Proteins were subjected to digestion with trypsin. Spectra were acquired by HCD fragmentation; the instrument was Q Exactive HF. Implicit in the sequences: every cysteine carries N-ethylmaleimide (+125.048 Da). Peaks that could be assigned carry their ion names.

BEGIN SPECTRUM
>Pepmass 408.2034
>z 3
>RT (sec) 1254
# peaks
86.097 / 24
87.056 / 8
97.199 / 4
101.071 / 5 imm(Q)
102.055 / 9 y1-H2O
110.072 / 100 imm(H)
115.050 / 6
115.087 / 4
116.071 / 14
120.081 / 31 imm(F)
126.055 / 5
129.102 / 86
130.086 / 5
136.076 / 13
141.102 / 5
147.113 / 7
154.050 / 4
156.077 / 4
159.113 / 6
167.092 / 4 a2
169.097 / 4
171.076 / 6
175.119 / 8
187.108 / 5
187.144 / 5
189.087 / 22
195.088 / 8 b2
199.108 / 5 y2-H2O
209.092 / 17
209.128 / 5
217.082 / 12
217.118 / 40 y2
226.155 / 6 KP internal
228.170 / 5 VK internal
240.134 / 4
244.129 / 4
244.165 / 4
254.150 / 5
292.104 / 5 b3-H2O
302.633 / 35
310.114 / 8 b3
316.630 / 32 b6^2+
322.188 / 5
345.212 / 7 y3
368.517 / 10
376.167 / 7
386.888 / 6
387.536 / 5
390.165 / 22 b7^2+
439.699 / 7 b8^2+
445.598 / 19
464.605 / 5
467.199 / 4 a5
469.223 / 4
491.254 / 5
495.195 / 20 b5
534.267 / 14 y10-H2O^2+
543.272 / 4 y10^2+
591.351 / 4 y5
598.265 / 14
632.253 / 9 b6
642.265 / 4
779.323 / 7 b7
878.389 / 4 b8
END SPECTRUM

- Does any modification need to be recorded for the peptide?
  No.

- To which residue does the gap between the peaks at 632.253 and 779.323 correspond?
  For a gap of 147.070, the match is phenylalanine (F), with residue mass 147.068.

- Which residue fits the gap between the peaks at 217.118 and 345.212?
  It works out to 128.094, which fits lysine (K) (residue mass 128.095).

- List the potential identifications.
  HGDQGHFVKPT
Est. probability: 0.99

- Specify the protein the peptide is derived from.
  Aldehyde dehydrogenase domain-containing protein (alh-1, Q20780), residues 384 to 394.

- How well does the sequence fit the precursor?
  Referenced to the computed m/z of 408.2036, the error is -0.6 ppm.

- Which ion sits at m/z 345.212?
  m/z 345.212 = y3; the last 3 residues (KPT), charge 1+.

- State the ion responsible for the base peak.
  m/z: 110.072 | Ion: imm(H) | Description: the immonium ion of histidine